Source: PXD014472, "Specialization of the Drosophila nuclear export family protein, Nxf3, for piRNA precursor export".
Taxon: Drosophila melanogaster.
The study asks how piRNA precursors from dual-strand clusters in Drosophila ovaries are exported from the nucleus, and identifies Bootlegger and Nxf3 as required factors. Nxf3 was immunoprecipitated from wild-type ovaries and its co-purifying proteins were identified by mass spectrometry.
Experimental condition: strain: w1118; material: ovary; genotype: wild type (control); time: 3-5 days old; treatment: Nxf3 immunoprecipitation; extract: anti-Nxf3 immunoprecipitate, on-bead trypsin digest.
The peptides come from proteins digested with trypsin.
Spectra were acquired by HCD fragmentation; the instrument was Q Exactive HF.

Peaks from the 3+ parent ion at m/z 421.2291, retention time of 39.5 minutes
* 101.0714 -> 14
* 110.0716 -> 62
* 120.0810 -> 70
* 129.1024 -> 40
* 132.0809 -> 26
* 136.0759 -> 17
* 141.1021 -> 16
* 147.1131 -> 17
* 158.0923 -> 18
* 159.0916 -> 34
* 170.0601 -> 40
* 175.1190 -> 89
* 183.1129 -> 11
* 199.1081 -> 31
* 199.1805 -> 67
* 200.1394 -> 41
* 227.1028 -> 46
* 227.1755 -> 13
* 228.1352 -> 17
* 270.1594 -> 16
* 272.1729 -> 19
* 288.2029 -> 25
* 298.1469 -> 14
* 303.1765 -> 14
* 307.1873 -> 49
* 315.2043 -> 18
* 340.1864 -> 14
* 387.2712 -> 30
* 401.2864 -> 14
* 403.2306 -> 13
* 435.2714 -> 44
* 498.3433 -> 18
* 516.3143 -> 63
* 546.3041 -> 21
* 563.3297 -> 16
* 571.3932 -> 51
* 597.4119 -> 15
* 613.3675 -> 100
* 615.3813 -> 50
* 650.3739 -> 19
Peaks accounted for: 175.1190 = y1+; 288.2029 = y2+; 435.2714 = y3+; 563.3297 = y4+; 158.0923 = b2++; 546.3041 = y4-NH3+; 298.1469 = b5-NH3++; 101.0714 = Q immonium; 120.0810 = F immonium; 159.0916 = W immonium
Rank 1: WKPEASQFLR (99%)
Formula: C59H88N16O15; Intensity explained: 27%; Bonds covered: 5 of 9; Taxon: Drosophila melanogaster; Observed mass: 1260.665 Da; Peptide ends: one end was not made by the enzyme; Residues whose order the peaks leave open: W1-K2, P3-S6